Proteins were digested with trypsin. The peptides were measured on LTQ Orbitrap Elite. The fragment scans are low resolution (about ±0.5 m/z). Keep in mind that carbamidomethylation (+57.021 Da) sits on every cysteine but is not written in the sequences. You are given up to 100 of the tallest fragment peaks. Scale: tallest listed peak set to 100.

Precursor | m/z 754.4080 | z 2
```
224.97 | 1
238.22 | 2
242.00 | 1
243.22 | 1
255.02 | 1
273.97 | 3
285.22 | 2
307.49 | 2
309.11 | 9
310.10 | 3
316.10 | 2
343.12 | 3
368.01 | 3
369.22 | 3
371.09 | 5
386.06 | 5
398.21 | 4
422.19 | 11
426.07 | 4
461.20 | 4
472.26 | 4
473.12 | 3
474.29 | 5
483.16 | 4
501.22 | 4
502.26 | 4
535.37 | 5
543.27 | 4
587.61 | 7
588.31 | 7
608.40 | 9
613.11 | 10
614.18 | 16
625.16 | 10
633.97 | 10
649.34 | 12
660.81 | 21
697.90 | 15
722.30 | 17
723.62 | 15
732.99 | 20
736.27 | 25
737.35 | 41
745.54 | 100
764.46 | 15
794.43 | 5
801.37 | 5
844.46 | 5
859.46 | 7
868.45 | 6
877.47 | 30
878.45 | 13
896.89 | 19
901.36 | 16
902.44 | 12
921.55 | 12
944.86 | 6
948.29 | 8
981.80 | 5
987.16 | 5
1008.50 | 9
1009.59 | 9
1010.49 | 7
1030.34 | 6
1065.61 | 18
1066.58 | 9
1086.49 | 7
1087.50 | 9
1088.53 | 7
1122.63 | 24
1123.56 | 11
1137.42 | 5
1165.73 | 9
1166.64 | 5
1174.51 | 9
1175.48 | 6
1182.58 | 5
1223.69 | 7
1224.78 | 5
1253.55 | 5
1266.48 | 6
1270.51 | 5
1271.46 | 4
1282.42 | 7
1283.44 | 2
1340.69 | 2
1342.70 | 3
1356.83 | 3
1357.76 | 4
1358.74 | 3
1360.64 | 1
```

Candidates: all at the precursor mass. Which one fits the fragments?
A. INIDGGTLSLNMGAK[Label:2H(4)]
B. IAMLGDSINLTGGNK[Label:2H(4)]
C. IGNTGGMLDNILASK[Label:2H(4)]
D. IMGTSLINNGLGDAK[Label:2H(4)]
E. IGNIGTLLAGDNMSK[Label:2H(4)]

Answer: C
Matched b and y ions: 2 for A, 4 for B, 18 for C, 3 for D and 9 for E.

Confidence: 99%
Peak labels: 745.54 [precursor-18^2+]; 877.47 [y8]; 1122.63 [y11]; 1065.61 [y10]; 614.18 [b7-17]; 764.46 [y7]; 697.90 [y14^2+]; 878.45 [y8 isotope]; 649.34 [y6]; 422.19 [y4]; 1123.56 [y11 isotope]; 1066.58 [y10 isotope]; 309.11 [y3]; 1008.50 [y9]; 1223.69 [y12]; 1086.49 [b11]; 1224.78 [y12 isotope]; 1182.58 [b12-17]; 1253.55 [b13-17]; 535.37 [y5]; 386.06 [b4]; 1270.51 [b13]; 472.26 [a6]; 1271.46 [b13 isotope]; 483.16 [b6-17]; 1357.76 [b14]; 1358.74 [b14 isotope]; 285.22 [b3]; 238.22 [y2]; 1340.69 [b14-17]